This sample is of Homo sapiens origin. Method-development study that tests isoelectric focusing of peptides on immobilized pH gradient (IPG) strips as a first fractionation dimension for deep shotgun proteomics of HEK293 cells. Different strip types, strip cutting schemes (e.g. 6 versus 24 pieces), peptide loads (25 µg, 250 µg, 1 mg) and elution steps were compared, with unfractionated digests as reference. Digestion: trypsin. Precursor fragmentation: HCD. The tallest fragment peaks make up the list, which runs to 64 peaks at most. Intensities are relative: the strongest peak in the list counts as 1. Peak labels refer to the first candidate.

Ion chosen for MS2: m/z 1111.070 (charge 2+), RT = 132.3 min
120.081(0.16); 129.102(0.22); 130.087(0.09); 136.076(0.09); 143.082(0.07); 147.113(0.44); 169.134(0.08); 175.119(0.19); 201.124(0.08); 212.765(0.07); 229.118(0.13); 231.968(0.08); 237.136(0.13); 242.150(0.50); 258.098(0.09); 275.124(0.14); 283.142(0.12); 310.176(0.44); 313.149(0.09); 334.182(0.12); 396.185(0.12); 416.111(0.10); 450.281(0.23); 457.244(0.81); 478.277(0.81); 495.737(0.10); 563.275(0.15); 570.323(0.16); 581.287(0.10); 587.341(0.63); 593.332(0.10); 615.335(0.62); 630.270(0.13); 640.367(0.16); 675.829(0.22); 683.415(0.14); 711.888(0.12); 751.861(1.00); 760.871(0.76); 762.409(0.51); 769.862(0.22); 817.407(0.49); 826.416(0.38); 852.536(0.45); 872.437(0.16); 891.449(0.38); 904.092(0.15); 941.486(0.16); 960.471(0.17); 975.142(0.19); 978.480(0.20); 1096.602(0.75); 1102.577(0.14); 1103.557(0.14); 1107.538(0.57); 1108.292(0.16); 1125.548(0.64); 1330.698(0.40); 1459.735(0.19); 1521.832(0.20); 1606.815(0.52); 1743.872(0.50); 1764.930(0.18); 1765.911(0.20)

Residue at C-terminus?
Lysine (K)

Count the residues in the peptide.
The peptide is 20 residues long.

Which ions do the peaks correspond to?
imm F at 120.08, y1-18 at 129.10, y1-17 at 130.09, imm Y at 136.08, b2 at 143.08, y1 at 147.11, int(VH) at 237.14, b3 at 242.15, int(HH) at 275.12, y2 at 310.18, int(PAGS) at 313.15, a5 at 450.28, y3 at 457.24, b5 at 478.28, b10^2 at 563.28, y4 at 570.32, a6 at 587.34, b6 at 615.34, b13^2 at 675.83, y5 at 683.42, b15-18^2 at 760.87, b7 at 762.41, b15^2 at 769.86, b16-18^2 at 817.41, b16^2 at 826.42, y15^2 at 872.44, b8 at 891.45, b9-18 at 960.47, b9 at 978.48, y10 at 1096.60, p-17^2 at 1102.58, b10-18 at 1107.54, b10 at 1125.55, y12 at 1330.70, y13 at 1459.74, y14 at 1606.82, y15 at 1743.87, b17 at 1764.93

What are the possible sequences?
AAVVHHFESFPAGSTLIFYK - firm, 99%